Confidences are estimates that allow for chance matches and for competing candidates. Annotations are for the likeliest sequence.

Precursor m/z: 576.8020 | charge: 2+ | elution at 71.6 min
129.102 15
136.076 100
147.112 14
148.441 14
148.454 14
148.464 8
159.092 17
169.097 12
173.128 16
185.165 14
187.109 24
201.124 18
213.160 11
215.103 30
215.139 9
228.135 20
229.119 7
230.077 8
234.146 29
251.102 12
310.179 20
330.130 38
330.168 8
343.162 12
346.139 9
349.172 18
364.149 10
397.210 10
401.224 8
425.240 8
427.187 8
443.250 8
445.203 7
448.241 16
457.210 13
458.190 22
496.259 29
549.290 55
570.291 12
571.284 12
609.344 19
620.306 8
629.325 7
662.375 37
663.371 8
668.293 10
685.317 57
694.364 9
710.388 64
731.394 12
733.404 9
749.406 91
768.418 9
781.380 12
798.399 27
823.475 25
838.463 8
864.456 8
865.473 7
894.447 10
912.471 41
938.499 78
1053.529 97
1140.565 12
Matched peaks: {"y(1)+ +K": 147.112, "y(2)+ +Y": 310.179, "y(3)+ +W": 496.259, "y(4)+ +L": 609.344, "y(5)+ +T": 710.388, "y(6)+ +I": 823.475, "y(7)+ +D": 938.499, "y(8)+ +D": 1053.529, "b(2)+ +VD": 215.103, "b(3)+ +D": 330.130, "y(1)-H2O+": 129.102, "a(2)+": 187.109, "int(DI-CO)": 201.124, "int(IT)": 215.139, "int(DI)": 229.119, "int(DIT)": 330.168, "int(DITL)": 443.250, "Y immonium": 136.076, "W immonium": 159.092}
What it could be: {"VDDITLWYK": 0.99}
Modified residues: none
Precursor error: +2.7 ppm
Cleavages seen: 8 of 8
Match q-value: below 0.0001
Precursor neutral mass: 1151.589 Da

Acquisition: The proteins underwent trypsin digestion. Fragmentation was carried out by HCD, with Orbitrap Fusion Lumos as the instrument.